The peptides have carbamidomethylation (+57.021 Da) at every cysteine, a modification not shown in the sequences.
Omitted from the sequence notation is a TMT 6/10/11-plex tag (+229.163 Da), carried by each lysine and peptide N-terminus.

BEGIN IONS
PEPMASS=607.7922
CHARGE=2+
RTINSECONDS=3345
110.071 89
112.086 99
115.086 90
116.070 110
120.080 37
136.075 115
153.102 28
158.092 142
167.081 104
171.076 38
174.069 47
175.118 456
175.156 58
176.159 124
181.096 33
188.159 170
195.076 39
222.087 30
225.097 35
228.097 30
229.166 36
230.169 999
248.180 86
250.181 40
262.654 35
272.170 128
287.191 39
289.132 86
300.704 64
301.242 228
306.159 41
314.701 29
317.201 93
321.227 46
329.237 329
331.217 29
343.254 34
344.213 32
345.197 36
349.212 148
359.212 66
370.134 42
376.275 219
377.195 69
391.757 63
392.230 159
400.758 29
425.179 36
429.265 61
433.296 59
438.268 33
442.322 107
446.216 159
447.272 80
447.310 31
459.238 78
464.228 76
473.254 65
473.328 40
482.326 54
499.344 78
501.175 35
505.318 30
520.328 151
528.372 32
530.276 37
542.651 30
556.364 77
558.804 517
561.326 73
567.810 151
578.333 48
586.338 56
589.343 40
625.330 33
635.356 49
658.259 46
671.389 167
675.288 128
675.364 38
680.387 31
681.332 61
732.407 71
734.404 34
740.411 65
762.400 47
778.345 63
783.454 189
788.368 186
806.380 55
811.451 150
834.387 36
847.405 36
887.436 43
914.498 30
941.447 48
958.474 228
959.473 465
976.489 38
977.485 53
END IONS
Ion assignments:
175.118 y1
306.159 y2
377.195 y3
329.237 b1
442.322 b2
499.344 b3
556.364 b4
671.389 b5
158.092 y1-NH3
289.132 y2-NH3
446.216 y4-H3PO4
675.288 y7-H3PO4
788.368 y8-H3PO4
740.411 b6-H3PO4
811.451 b7-H3PO4
301.242 a1
528.372 a4
558.804 precursor-H3PO4^2+
112.086 Imm-R-NH3
230.169 cleaved tag
Likeliest peptide: VLGGDS[+79.9663]AMR - confident, 99%
Molecular formula: C44[13C]4H85N13[15N]O18PS
Calculated mass: 1213.5729 Da
Error: -2.5 ppm
Cleavages seen: 8 of 8
Observed mass: 1213.570 Da

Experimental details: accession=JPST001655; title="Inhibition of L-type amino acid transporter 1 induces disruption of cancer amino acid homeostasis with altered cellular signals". The sample under study is from Homo sapiens. The sample: material: biliary tract cancer cells; strain: KKU-055; time: 30 min; extract: Fe(III)-IMAC phosphopeptide enrichment. Protein cleavage by trypsin. MS used: Q Exactive.